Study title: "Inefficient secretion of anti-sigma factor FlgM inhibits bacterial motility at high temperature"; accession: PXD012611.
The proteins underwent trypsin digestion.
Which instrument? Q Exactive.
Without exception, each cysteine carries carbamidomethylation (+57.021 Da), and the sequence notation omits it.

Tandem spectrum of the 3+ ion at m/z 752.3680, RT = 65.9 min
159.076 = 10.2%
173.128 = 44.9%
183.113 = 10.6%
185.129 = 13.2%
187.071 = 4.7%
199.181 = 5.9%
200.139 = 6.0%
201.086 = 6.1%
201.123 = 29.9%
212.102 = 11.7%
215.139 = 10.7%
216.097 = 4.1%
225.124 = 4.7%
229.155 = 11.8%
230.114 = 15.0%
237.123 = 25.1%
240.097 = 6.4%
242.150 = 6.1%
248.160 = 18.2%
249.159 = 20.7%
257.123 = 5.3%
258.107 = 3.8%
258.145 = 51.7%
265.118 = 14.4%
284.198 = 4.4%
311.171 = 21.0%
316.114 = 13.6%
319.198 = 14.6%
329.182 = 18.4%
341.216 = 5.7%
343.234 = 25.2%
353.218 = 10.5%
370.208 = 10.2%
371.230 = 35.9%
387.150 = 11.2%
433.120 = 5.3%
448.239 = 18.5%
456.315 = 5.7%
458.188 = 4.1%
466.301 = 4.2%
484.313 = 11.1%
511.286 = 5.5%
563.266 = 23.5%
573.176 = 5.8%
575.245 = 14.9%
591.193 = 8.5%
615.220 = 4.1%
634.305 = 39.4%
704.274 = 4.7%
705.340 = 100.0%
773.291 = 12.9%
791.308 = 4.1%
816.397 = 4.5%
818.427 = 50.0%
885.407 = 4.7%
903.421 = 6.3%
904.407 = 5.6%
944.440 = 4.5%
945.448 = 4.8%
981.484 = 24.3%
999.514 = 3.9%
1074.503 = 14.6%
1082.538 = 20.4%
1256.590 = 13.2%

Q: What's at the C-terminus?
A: K (lysine).

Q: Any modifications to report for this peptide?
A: No reportable modification.

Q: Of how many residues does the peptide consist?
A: It has 22 residues.

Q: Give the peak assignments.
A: 159.08 = int. SA | 173.13 = a2 | 183.11 = b2-H2O | 185.13 = int. IA | 187.07 = int. AD | 201.09 = int. EA | 201.12 = b2 | 237.12 = int. TY-CO | 248.16 = y2 | 258.11 = int. AAD | 258.15 = b3 | 265.12 = int. TY | 284.20 = int. LGL | 316.11 = int. ADE | 319.20 = y3 | 343.23 = a4 | 353.22 = b4-H2O | 371.23 = b4 | 387.15 = int. AADE | 433.12 = int. DSDD | 448.24 = y4 | 456.32 = a5 | 466.30 = b5-H2O | 484.31 = b5 | 563.27 = y5 | 634.31 = y6 | 705.34 = y7 | 818.43 = y8 | 981.48 = y9 | 1074.50 = b11 | 1082.54 = y10 | 1256.59 = b13-H2O

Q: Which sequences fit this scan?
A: SLGLISADSDDVTYIAADEATK
Match confidence: 99%

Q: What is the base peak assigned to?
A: The m/z 705.340 peak is y7, meaning the last 7 residues (AADEATK), charge 1+.

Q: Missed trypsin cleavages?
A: The peptide contains none.

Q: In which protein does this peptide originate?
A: Bacterial microcompartment shell protein EutL (eutL, P76541), residues 36 to 57.

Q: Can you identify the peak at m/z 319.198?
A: m/z 319.198 = y3; the last 3 residues (ATK), charge 1+.